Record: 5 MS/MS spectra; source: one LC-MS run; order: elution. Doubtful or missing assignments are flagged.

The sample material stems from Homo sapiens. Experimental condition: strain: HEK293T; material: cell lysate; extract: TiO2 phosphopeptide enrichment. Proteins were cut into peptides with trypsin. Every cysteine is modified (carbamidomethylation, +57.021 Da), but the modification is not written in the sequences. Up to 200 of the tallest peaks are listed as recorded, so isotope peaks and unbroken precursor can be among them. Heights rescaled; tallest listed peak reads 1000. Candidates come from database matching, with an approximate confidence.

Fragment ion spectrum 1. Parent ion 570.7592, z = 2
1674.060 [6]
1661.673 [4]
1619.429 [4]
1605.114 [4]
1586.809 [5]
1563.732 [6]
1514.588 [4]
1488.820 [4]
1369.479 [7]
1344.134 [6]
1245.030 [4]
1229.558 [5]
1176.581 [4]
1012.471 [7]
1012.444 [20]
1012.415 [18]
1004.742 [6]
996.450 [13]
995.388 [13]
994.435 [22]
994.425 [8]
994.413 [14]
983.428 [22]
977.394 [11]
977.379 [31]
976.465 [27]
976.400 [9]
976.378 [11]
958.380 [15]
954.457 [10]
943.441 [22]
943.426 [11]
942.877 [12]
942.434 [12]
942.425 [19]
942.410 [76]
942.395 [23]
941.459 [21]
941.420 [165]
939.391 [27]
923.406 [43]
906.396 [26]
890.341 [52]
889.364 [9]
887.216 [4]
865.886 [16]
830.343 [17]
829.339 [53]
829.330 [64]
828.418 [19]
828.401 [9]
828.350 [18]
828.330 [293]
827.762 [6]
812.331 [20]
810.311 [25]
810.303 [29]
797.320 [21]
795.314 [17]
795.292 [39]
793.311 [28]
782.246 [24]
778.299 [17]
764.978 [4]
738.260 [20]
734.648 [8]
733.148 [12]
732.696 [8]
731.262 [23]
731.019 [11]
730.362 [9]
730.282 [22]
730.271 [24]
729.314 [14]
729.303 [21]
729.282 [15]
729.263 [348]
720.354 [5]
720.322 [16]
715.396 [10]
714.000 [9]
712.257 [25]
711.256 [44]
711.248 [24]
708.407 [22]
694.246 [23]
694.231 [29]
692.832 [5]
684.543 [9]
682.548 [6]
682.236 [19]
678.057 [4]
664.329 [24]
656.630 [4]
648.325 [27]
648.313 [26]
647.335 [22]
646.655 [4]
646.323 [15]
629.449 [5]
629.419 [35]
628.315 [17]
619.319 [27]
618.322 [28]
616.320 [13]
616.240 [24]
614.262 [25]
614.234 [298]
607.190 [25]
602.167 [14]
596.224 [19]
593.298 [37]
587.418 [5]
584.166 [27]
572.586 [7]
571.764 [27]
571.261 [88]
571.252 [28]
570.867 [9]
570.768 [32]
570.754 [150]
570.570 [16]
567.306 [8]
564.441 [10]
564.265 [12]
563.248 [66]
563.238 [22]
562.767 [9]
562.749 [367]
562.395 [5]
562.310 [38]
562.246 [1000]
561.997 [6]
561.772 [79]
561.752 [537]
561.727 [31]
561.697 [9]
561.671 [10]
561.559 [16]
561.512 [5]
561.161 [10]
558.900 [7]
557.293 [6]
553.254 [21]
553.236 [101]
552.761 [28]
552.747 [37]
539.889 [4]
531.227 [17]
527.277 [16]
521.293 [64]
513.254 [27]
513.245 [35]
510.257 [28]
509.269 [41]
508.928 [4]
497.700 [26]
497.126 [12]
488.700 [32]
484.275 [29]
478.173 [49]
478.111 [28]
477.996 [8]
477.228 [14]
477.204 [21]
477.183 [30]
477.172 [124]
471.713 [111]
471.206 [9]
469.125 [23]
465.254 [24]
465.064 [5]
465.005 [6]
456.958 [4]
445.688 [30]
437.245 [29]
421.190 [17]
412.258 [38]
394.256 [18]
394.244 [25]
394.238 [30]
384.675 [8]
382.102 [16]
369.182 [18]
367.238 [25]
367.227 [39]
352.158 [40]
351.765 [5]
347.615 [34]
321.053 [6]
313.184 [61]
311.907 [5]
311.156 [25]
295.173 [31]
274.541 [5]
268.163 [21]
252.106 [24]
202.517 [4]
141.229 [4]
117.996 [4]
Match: QALVDHY[+79.9663]SK (confident)
Assigned peaks:
b(3)-H2O+	295.173
b(3)+	313.184
internal-VDH	352.158
b(4)-H2O+	394.244
b(4)+	412.258
y(7)++	471.206
y(3)+	477.172
b(8)-H2O++	488.700
b(8)++	497.700
b(5)-H2O+	509.269
b(5)-NH3+	510.257
b(5)+	527.277
parent-H2O++	561.752
parent-NH3++	562.246
parent-NH3++ 13C	562.749
parent-NH3++ 13C2	563.248
parent++	570.754
parent++ 13C	571.252
y(4)-H2O+	596.224
y(4)+	614.234
b(6)-H2O+	646.323
b(6)+	664.329
y(5)-H2O+	711.248
y(5)+	729.263
y(6)-H2O+	810.311
y(6)+	828.330
b(7)-H2O+	889.364
b(7)-NH3+	890.341
y(7)-H2O+	923.406
y(7)+	941.420
b(8)-H2O+	976.378
b(8)-NH3+	977.379
b(8)+	994.413
y(8)-H2O+	994.435
y(8)+	1012.444

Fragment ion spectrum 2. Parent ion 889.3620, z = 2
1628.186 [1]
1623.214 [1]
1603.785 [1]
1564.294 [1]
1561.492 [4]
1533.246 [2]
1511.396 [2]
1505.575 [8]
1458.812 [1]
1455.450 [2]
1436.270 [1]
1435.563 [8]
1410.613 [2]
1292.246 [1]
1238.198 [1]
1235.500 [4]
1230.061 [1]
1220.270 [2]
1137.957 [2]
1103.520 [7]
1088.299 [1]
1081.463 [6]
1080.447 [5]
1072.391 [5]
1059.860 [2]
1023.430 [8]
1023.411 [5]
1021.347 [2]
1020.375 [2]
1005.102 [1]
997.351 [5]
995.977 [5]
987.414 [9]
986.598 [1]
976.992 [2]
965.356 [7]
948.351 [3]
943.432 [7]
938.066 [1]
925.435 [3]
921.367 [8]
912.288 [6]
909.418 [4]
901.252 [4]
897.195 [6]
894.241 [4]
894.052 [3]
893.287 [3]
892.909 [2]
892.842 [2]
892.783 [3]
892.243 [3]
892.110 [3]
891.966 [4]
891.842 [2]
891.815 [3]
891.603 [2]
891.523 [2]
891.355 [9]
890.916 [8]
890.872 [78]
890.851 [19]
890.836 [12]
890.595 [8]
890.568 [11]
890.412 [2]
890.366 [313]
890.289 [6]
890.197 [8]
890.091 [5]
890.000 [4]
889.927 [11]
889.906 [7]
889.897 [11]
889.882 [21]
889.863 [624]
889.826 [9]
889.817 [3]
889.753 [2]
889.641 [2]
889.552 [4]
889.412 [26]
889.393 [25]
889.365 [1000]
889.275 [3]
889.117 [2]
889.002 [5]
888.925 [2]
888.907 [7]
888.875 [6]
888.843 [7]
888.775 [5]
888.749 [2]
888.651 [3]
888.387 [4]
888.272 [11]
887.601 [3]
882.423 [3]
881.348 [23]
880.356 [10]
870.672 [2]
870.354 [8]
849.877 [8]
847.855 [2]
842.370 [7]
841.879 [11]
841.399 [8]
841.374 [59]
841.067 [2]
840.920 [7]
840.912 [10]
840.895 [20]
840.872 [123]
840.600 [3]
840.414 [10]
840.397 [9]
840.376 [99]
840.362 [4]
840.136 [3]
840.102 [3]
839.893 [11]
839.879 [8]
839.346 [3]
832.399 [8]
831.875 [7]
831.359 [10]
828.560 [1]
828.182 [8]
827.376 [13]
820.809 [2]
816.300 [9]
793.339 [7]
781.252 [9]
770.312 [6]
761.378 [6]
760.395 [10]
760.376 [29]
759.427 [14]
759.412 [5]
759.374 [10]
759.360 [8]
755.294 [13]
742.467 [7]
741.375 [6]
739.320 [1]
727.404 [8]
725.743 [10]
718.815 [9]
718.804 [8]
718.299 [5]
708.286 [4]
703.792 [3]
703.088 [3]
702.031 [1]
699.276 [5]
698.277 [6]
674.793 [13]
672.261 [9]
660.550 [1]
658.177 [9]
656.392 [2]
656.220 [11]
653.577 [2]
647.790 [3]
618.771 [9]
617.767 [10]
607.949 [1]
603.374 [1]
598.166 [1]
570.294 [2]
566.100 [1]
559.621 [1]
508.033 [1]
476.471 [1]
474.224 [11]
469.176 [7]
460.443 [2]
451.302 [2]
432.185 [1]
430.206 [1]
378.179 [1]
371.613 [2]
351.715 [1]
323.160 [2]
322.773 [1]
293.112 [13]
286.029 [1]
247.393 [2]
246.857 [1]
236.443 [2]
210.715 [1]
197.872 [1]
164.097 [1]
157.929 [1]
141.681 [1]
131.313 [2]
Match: [+42.0106]-ANDSGGPGGPS[+79.9663]PSERDR (likely); alternatively [+42.0106]-ANDSGGPGGPSPS[+79.9663]ERDR (unlikely)
Assigned peaks under the best match:
b(5)-H2O+	469.176
y(11)++	617.767
y(13)++	674.793
b(8)+	698.277
b(8)+ 13C	699.276
y(14)++	718.299
y(14)++ 13C	718.804
y(6)-H2O+	741.375
b(9)+	755.294
y(6)+	759.374
parent-H3PO4++	840.376
parent-H2O++	880.356
parent++	889.365
b(11)-H3PO4+	921.367
y(8)-H3PO4+	925.435
y(8)+	1023.430
y(9)+	1080.447

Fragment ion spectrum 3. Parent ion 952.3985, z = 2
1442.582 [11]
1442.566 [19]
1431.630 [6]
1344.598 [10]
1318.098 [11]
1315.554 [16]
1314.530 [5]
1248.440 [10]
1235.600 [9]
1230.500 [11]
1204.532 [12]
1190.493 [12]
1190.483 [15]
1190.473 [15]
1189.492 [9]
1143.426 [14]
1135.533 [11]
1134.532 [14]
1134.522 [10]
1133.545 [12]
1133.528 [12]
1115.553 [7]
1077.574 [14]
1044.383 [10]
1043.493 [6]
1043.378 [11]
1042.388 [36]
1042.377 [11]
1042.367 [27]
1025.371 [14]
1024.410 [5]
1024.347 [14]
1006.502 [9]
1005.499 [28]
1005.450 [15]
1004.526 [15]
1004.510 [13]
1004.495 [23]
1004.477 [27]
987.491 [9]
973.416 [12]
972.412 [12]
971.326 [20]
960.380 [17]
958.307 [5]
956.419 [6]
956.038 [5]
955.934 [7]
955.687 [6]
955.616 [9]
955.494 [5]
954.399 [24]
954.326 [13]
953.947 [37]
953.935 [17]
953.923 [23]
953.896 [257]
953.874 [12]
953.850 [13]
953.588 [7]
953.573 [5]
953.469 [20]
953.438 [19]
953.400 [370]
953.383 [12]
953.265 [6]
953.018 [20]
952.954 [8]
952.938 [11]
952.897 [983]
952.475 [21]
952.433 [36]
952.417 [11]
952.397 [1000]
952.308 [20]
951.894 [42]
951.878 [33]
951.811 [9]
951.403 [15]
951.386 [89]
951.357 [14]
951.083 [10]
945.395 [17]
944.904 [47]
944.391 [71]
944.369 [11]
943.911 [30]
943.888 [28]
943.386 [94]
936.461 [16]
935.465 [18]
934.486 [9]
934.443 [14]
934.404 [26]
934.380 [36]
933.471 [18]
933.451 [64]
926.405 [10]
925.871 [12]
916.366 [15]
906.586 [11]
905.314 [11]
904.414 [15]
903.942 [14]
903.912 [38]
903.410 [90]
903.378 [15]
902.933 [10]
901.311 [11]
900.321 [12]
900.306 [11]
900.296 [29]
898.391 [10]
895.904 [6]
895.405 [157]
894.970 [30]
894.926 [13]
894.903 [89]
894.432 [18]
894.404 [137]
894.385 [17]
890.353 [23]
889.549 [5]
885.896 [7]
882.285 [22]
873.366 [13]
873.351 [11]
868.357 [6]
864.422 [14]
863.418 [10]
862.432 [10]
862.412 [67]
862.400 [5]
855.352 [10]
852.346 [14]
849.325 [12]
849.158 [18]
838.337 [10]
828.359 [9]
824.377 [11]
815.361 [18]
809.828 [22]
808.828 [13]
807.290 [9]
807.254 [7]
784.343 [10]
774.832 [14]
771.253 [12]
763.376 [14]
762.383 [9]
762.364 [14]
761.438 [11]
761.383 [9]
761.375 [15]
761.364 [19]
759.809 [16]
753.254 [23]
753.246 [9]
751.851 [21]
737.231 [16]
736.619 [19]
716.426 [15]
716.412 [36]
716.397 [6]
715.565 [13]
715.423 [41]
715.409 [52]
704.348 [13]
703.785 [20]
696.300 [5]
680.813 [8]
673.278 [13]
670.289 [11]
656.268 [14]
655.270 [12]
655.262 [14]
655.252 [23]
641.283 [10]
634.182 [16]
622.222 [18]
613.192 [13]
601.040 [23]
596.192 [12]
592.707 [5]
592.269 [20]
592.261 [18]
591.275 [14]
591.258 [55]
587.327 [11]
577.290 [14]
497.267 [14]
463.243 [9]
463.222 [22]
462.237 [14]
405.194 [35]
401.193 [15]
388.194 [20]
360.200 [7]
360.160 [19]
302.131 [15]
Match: GTEAS[+79.9663]SGTEAATGLEGEEK (possible); alternatively GTEASS[+79.9663]GTEAATGLEGEEK (unlikely); alternatively GT[+79.9663]EASSGTEAATGLEGEEK (unlikely)
Assigned peaks under the best match:
y(3)+	405.194
y(5)+	591.258
y(5)+ 13C	592.261
b(6)+	613.192
b(8)-H3PO4+	673.278
y(14)-H2O++	680.813
y(6)+	704.348
b(8)-H2O+	753.254
y(7)+	761.364
b(8)+	771.253
y(16)++	808.828
y(17)-H3PO4++	824.377
y(8)+	862.412
y(8)+ 13C	863.418
b(10)-H3PO4+	873.351
y(17)++	873.366
b(9)-H2O+	882.285
b(9)+	900.296
parent-H3PO4++	903.410
parent-H3PO4++ 13C	903.912
parent-H3PO4++ 13C2	904.414
y(9)+	933.451
parent-H2O++	943.386
parent-H2O++ 13C	943.888
parent++	952.397
b(10)+	971.326
y(10)+	1004.495
b(11)-H2O+	1024.347
b(11)+	1042.377
b(11)+ 13C	1043.378
b(11)+ 13C2	1044.383
y(11)+	1133.528
y(11)+ 13C	1134.522
y(11)+ 13C	1134.532
y(11)+ 13C2	1135.533
b(12)+	1143.426
b(15)-H3PO4+	1344.598
b(15)+	1442.566

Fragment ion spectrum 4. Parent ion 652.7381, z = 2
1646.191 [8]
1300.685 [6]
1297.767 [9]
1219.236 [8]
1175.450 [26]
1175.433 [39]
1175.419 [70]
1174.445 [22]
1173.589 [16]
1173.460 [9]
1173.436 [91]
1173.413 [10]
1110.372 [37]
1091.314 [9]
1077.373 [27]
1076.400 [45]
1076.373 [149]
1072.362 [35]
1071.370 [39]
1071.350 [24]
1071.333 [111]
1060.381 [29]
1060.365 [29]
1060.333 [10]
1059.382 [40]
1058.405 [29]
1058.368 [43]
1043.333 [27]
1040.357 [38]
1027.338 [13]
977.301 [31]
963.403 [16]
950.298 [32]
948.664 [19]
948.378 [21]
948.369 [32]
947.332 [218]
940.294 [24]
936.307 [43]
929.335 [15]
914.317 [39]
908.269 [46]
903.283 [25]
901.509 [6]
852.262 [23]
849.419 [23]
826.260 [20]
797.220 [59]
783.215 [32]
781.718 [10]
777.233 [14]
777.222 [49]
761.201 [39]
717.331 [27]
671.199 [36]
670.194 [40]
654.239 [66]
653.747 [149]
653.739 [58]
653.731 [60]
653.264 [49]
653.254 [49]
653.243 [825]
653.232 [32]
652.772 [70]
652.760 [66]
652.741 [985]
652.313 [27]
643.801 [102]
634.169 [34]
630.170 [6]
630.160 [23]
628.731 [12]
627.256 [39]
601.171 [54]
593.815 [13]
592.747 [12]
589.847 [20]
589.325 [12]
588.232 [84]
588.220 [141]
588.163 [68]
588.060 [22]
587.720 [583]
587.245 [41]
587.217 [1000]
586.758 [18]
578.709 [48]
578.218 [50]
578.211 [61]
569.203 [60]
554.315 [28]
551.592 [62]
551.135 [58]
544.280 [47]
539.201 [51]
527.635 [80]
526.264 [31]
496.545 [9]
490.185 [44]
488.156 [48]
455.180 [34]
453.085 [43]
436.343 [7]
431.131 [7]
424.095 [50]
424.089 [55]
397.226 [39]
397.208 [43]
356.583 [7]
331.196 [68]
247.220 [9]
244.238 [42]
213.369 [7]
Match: MPECY[+79.9663]FYSK (confident)
Assigned peaks:
y(3)+	397.208
y(4)-H2O+	526.264
y(4)+	544.280
internal-CY[+79.9663]F	551.135
y(8)-H2O++	578.218
y(8)++	587.217
y(8)++ 13C	587.720
y(8)++ 13C2	588.220
internal-PECY[+79.9663]	630.160
parent++	652.741
b(5)+	761.201
internal-PECY[+79.9663]F	777.233
b(6)+	908.269
y(6)-H2O+	929.335
internal-PECY[+79.9663]FY	940.294
y(6)+	947.332
a(7)+	1043.333
y(7)-H2O+	1058.368
b(7)+	1071.333
y(7)+	1076.373
y(7)+ 13C	1077.373
y(8)+	1173.436
y(8)+ 13C	1174.445
y(8)+ 13C2	1175.450

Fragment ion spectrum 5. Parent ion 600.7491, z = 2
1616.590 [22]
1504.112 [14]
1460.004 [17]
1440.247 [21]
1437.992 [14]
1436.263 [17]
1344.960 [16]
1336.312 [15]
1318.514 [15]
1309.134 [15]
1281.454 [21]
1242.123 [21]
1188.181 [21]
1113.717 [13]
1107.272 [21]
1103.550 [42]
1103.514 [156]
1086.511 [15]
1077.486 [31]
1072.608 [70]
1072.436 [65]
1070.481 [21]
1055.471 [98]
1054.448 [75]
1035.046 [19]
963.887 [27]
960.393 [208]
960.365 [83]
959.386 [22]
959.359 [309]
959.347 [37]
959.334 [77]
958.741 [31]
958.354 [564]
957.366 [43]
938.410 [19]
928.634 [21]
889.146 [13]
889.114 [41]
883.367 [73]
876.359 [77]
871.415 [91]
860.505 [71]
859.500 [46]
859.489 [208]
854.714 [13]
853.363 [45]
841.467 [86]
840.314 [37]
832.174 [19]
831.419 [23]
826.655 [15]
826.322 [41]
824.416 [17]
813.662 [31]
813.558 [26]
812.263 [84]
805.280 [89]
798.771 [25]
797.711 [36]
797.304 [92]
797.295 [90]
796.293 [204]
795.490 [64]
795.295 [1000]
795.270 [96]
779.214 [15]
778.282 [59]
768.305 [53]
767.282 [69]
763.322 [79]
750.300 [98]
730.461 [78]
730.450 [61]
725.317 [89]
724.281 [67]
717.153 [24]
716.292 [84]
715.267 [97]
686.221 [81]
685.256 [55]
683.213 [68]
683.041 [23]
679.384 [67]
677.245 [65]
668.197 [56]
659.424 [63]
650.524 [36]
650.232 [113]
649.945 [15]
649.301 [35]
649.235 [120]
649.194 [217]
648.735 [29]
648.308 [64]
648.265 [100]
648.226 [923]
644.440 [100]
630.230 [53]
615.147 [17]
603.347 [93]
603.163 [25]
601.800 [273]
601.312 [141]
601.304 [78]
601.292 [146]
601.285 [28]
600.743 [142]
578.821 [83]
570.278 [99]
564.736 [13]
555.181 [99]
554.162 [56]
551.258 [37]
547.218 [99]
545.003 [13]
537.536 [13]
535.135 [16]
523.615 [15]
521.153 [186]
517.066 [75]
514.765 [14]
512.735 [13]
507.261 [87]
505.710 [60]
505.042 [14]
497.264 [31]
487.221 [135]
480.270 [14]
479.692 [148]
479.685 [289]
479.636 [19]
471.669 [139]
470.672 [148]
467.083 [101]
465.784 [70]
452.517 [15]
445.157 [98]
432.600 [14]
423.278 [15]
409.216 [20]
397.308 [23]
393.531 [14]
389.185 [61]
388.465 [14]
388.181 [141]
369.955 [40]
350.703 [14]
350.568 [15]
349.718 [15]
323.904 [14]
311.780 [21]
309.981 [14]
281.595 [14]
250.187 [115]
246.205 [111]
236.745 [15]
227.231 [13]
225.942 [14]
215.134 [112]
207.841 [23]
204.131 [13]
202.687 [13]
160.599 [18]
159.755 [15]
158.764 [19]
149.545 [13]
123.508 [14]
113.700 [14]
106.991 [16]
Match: ELYFY[+79.9663]EEK (likely)
Assigned peaks:
b(3)-H2O+	388.181
b(3)-H2O+ 13C	389.185
y(6)-H2O++	470.672
y(6)++	479.685
parent++	600.743
y(4)-H2O+	630.230
y(4)+	648.226
internal-FY[+79.9663]EE	649.194
internal-YFY[+79.9663]E	683.213
b(5)-H2O+	778.282
y(5)+	795.295
y(5)+ 13C	796.293
y(5)+ 13C2	797.295
y(6)+	958.354